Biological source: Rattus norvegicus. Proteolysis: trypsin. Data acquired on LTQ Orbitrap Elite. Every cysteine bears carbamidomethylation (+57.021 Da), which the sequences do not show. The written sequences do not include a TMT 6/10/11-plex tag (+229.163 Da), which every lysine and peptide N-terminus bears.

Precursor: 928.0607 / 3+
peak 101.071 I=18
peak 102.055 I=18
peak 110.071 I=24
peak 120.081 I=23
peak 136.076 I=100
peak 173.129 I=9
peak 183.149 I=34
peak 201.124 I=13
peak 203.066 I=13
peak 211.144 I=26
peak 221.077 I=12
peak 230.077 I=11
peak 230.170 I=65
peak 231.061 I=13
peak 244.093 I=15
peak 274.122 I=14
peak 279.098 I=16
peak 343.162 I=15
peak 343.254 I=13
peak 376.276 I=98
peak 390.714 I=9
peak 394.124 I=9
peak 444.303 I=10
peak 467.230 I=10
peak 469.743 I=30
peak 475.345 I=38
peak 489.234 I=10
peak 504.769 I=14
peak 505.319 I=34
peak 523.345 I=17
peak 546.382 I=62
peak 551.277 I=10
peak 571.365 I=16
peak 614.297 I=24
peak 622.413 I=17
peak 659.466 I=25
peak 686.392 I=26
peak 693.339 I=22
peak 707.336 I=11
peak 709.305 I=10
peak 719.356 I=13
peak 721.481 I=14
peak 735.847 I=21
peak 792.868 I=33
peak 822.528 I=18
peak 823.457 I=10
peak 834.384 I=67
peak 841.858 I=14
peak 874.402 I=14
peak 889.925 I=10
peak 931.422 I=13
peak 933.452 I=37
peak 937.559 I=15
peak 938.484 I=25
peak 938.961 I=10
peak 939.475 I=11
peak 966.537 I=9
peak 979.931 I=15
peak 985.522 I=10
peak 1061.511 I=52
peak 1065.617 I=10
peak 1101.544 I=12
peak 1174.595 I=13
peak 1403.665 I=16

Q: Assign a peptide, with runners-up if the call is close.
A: LLDDHDYGS(ph)WGNYNNPLYDDS
Estimated confidence: secure

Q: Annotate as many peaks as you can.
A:
H immonium 110.071
Y immonium 136.076
y(2)-H2O 203.066
y(2) 221.077
tag ion 230.170
b(1) 343.254
internal-YDD 394.124
b(6)^2 469.743
internal-PLYD 489.234
b(7)^2 551.277
b(3) 571.365
b(9)-H3PO4^2 614.297
b(4) 686.392
b(10)-H3PO4^2 707.336
y(6) 709.305
b(11)-H3PO4^2 735.847
b(12)-H3PO4^2 792.868
b(5) 823.457
b(12)^2 841.858
b(13)-H3PO4^2 874.402
b(14)-H3PO4^2 931.422
b(6) 938.484
b(7) 1101.544

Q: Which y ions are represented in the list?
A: y2 and y6.

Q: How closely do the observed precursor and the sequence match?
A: Calc. m/z 928.0551, error +6.0 ppm.

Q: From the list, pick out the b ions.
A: b1, b3, b4, b5, b6, b7 and b12.

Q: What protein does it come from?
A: Prostate androgen-regulated mucin-like protein 1 homolog (Parm1, Q6P9X9), residues 276 to 296.